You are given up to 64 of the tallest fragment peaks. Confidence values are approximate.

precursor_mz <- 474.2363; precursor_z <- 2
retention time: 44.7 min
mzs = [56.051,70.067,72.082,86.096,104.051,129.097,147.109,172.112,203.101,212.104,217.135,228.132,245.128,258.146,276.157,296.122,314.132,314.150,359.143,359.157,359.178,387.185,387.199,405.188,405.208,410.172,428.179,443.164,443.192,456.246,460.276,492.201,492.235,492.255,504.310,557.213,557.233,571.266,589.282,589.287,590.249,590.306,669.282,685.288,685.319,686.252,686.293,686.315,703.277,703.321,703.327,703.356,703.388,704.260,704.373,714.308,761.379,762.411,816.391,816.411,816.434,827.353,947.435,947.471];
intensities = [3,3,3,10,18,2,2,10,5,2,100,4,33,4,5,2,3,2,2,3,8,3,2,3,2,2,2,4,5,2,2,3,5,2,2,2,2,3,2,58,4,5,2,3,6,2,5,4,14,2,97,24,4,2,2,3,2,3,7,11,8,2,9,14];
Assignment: MINPSEEK
Probability correct: 99%
Mods: none
Calculated monoisotopic mass: 946.4430 Da
Precursor error: +15.9 ppm
Matched intensity: 59%
Bonds covered: 7 of 7
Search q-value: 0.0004
Source protein: Nucleoside diphosphate kinase (Lreu_0202, A5VHZ8)
Location: 40-47
Organism: Limosilactobacillus reuteri
Neutral mass: 946.458 Da
Residues the ladder does not order: none
Peaks accounted for:
70.067	immonium P
86.096	immonium L/I
104.051	immonium M
147.109	y1
212.104	internal NP
217.135	a2
228.132	internal IN
245.128	b2
258.146	y2-H2O
276.157	y2
296.122	internal PSE-H2O
314.132	internal PSE
359.178	b3
387.185	y3-H2O
405.208	y3
428.179	internal NPSE
492.235	y4
571.266	y5-H2O
589.282	y5
685.319	y6-H2O
686.293	y6-NH3
686.315	y6-H2O 13C
703.327	y6
816.411	y7

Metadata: Conditions of this sample: organism: Lactobacillus reuteri; strain: ATCC 23272; material: cell pellet; time: 60 h growth; medium: MRS broth, anaerobic. Enzymatic digestion was performed using trypsin. The peptides were measured on TripleTOF 5600.